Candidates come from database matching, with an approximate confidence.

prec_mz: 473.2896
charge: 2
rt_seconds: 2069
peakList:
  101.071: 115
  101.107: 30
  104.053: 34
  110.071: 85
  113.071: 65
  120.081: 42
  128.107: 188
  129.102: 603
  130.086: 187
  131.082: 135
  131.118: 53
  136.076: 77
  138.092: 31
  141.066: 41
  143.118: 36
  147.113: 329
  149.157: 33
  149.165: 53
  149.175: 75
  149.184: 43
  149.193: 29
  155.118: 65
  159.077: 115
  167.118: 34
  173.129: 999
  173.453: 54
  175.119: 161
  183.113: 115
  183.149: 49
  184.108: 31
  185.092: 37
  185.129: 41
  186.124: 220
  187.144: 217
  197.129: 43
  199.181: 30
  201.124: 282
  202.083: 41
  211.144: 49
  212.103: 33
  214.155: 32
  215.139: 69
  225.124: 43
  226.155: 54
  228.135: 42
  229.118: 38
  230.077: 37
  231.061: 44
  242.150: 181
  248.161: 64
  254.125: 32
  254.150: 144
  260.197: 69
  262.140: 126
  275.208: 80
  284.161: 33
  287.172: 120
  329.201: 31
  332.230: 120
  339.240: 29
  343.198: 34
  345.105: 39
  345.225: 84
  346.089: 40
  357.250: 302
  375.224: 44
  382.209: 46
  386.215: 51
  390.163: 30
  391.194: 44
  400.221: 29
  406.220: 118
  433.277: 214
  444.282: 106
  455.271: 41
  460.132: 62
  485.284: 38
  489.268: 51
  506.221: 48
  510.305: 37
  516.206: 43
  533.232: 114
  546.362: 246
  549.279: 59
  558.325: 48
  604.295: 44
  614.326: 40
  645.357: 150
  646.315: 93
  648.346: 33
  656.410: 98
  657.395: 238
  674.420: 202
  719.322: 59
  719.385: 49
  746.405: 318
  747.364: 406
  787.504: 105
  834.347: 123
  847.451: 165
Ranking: {"GTIQLTGKK": "99%"}
Mods: none
Elemental formula: C41H76N12O13
Error: -0.9 ppm
Bond coverage: 7 of 8
From protein: Autotransporter beta-domain protein (HMPREF0397_0488, D5RBA3)
Residues: 1069-1077
Protein's organism: Fusobacterium nucleatum
Neutral mass: 944.565 Da
Residues the ladder does not order: G1-T2
Fragment ions:
101.07  Imm-Q
101.11  Imm-K
129.10  y1-H2O+
130.09  y1-NH3+
131.08  a2+
141.07  b2-H2O+
147.11  y1+
159.08  b2+
254.15  b3-H2O+
275.21  y2+
287.17  int(TGK)
329.20  y6-NH3++
332.23  y3+
343.20  int(TIQ)
382.21  b4-H2O+
400.22  b4+
433.28  y4+
546.36  y5+
656.41  y6-H2O+
657.40  y6-NH3+
674.42  y6+
787.50  y7+
Likely also present: VTTSNSPLK, charge 2, m/z 473.76; its peaks: b2+ 201.12, y2+ 260.20, y3+ 357.25, y4+ 444.28, y5+ 558.33, y6+ 645.36, y7+ 746.41, y8+ 847.45

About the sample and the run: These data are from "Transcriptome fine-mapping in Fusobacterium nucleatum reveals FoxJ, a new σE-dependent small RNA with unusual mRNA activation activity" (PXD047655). The biological material was derived from Fusobacterium nucleatum subsp. nucleatum ATCC 23726. Recorded for this sample: strain: ATCC 23726; material: cells; genome: NZ_CP028109.1. Digestion of the proteins employed trypsin. Tandem mass spectra were obtained on Orbitrap Fusion by means of HCD fragmentation.